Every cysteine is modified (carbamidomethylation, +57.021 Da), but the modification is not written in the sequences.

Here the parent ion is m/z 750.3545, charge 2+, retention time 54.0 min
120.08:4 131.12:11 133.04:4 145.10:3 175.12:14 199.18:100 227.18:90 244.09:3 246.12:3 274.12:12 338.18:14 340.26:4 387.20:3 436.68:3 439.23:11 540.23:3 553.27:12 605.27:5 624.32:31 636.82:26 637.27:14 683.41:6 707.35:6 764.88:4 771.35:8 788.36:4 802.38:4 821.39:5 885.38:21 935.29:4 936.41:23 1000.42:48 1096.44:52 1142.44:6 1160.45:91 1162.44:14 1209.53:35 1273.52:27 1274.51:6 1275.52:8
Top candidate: ILLCDNM(ox)ANTYR
Confidence in the match: 99%
Alternatives: none close
Elemental formula: C62H102N18O21S2
Calculated monoisotopic mass: 1498.6908 Da
Intensity explained: 83%
Bond coverage: 10 of 11
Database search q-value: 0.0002
Protein match: Male fertility factor kl5 (kl-5, Q5LJN5)
Position in protein: 1300-1311
Residues the ladder does not order: none
Fragment annotation: 199.18 (a2), 1160.45 (y9), 227.18 (b2), 1096.44 (y9-CH4SO), 1000.42 (y8), 1209.53 (y10-CH4SO), 624.32 (y5), 1273.52 (y10), 885.38 (y7), 338.18 (y2), 637.27 (y10++), 175.12 (y1), 553.27 (y4), 274.12 (internal LC), 439.23 (y3), 771.35 (y6), 707.35 (y6-CH4SO), 1142.44 (y9-H2O), 605.27 (y10-CH4SO++), 821.39 (y7-CH4SO), 133.04 (immonium C(cam)), 340.26 (b3), 387.20 (internal LLC), 246.12 (internal LC-CO)

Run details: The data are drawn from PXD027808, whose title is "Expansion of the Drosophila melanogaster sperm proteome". Biological source: Drosophila melanogaster. Sperm in LDS buffer with reducing agent, 1D SDS-PAGE, in-gel trypsin digestion; nano C18 EASY-spray column, 120 min acetonitrile gradient; Q Exactive, data-dependent Top 20 MS/MS. Sample details: strain: w1118; material: sperm from seminal vesicles; time: 7 days old; medium: cornmeal medium. Proteins were proteolysed with trypsin. Instrument used: Q Exactive.